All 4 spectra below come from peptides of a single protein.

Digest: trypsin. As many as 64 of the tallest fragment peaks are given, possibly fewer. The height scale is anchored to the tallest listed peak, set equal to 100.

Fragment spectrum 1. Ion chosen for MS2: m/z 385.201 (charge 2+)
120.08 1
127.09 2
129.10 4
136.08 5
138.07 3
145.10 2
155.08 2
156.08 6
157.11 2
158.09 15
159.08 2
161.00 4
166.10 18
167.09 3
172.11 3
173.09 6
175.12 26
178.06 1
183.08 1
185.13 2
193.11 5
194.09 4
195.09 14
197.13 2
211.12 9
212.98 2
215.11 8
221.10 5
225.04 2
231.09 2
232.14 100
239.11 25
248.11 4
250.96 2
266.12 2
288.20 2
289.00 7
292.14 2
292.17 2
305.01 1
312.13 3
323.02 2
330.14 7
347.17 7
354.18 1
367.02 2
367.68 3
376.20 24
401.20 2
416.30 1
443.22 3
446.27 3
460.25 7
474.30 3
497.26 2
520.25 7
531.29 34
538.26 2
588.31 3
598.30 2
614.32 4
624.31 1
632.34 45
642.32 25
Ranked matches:
#1 HTALDGR - almost certain
Fragment ions: internal-TA-CO at 145.10 | internal-TA-H2O at 155.08 | y1-H2O at 157.11 | y1-NH3 at 158.09 | internal-TA at 173.09 | y1 at 175.12 | internal-AL at 185.13 | a2 at 211.12 | y2-NH3 at 215.11 | b2-H2O at 221.10 | y2 at 232.14 | b2 at 239.11 | b3-H2O at 292.14 | y3-NH3 at 330.14 | y3 at 347.17 | prec-H2O²⁺ at 376.20 | internal-TALD at 401.20 | y4-NH3 at 443.22 | y4 at 460.25 | b5-H2O at 520.25 | y5 at 531.29 | b5 at 538.26 | y6-H2O at 614.32 | y6 at 632.34

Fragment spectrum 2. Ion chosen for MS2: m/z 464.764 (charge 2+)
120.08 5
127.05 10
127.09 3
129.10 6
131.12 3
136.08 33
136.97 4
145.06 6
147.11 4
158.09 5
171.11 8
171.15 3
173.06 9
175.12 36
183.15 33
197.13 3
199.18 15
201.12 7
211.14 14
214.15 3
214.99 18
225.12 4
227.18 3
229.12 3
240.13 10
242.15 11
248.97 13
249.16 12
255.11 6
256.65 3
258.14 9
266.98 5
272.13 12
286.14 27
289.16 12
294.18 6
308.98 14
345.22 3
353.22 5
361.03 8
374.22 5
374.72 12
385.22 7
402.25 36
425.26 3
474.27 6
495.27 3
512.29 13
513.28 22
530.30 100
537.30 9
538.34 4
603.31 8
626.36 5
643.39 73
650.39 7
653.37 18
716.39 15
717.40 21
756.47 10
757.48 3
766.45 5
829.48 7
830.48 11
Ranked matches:
#1 GDIIQLNR - almost certain
Fragment ions: a2 at 145.06 | y1-NH3 at 158.09 | b2 at 173.06 | y1 at 175.12 | internal-II-CO at 199.18 | internal-DI-CO at 201.12 | internal-IQ-CO at 214.15 | internal-II at 227.18 | internal-DI at 229.12 | internal-IQ at 242.15 | a3 at 258.14 | y2-NH3 at 272.13 | b3 at 286.14 | y2 at 289.16 | y3-NH3 at 385.22 | y3 at 402.25 | y4-H2O at 512.29 | y4-NH3 at 513.28 | y4 at 530.30 | y5-NH3 at 626.36 | y5 at 643.39 | y6 at 756.47

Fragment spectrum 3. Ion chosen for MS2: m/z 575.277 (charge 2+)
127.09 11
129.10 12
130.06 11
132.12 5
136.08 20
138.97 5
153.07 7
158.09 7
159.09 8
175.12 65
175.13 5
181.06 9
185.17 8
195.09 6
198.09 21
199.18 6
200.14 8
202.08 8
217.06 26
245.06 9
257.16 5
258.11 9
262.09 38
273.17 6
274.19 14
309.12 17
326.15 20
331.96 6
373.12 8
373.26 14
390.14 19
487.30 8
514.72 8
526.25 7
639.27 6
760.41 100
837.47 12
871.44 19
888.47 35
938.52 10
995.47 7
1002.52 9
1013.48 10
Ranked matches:
#1 M[Oxidation]NQWSNVVR - almost certain
Fragment ions: y1-NH3 at 158.09 | imm W at 159.09 | y1 at 175.12 | b2-CH4SO at 198.09 | internal-SN at 202.08 | b2-NH3 at 245.06 | y2-NH3 at 257.16 | b2 at 262.09 | y2 at 274.19 | b3-CH4SO at 326.15 | b3-NH3 at 373.12 | y3 at 373.26 | b3 at 390.14 | y4 at 487.30 | y6 at 760.41 | y7-NH3 at 871.44 | y7 at 888.47 | y8 at 1002.52

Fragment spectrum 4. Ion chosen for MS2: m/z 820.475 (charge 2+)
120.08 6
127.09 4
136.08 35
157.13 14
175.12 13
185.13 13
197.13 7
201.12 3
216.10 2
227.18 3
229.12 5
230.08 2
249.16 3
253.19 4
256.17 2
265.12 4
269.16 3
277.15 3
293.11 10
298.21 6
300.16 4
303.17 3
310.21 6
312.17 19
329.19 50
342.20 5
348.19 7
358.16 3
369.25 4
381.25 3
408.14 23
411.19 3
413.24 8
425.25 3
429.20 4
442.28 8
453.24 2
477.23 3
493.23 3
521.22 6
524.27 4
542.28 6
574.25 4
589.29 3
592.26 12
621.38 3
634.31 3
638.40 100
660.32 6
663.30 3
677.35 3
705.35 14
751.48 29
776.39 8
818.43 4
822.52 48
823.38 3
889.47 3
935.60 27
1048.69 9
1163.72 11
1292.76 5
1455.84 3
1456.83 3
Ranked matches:
#1 AIYEDLLAIPVIPGR - almost certain
Fragment ions: imm Y at 136.08 | a2 at 157.13 | y1 at 175.12 | b2 at 185.13 | internal-PV at 197.13 | internal-DL-CO at 201.12 | internal-LL at 227.18 | internal-DL at 229.12 | internal-IY-CO at 249.16 | internal-YE-CO at 265.12 | internal-IY at 277.15 | internal-YE at 293.11 | internal-LLA at 298.21 | internal-IPV at 310.21 | y3-NH3 at 312.17 | y3 at 329.19 | internal-DLL at 342.20 | b3 at 348.19 | internal-EDL at 358.16 | internal-AIPV at 381.25 | internal-YED at 408.14 | internal-DLLA at 413.24 | y4-NH3 at 425.25 | y4 at 442.28 | b4 at 477.23 | internal-IYED at 521.22 | b5-H2O at 574.25 | b5 at 592.26 | y6-NH3 at 621.38 | y6 at 638.40 | a6 at 677.35 | b6 at 705.35 | y7 at 751.48 | b7 at 818.43 | y8 at 822.52 | b8 at 889.47 | y9 at 935.60 | y10 at 1048.69 | y11 at 1163.72 | y12 at 1292.76

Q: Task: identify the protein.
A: Bifunctional aminoacyl-tRNA synthetase (PTSG_05484, F2UBC5, Salpingoeca rosetta).

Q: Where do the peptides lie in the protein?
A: HTALDGR (501-507), GDIIQLNR (661-668), MNQWSNVVR (1119-1127), AIYEDLLAIPVIPGR (1170-1184).

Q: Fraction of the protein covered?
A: The coverage comes to 39 of 1489 residues, or 3%.